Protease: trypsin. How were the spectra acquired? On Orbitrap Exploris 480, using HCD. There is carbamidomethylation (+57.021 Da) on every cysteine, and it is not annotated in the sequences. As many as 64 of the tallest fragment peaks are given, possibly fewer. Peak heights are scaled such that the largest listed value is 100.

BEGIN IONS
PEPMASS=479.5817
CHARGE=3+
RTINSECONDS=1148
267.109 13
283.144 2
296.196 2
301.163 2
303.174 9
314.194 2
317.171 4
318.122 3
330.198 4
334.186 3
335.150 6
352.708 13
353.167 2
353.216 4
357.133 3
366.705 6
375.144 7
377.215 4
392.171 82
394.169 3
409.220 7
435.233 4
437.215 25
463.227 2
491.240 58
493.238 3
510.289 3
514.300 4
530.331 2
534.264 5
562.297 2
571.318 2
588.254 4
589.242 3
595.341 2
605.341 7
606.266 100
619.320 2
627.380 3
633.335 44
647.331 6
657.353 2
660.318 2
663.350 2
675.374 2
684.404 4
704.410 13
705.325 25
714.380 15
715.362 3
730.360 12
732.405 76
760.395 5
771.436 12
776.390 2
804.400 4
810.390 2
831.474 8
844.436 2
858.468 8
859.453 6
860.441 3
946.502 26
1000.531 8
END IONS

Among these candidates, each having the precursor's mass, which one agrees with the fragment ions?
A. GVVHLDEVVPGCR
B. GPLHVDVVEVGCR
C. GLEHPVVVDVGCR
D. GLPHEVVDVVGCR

Selected: C, GLEHPVVVDVGCR. Counting the matched b and y ions gives 2 for A, 5 for B, 15 for C and 12 for D.

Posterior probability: 99%
Ions assigned: int. EH (267.109), int. PVV (296.196), b6++ (317.171), y2-NH3 (318.122), int. HPV (334.186), y2 (335.150), y6++ (353.167), b7++ (366.705), y3-NH3 (375.144), y3 (392.171), a4 (409.220), b4 (437.215), int. EHPV (463.227), y4 (491.240), int. PVVVD (510.289), b5 (534.264), y5-H2O (588.254), y5-NH3 (589.242), a6 (605.341), y5 (606.266), b6 (633.335), a7 (704.410), b7 (732.405), y7 (804.400), b8 (831.474), b9 (946.502), y9 (1000.531)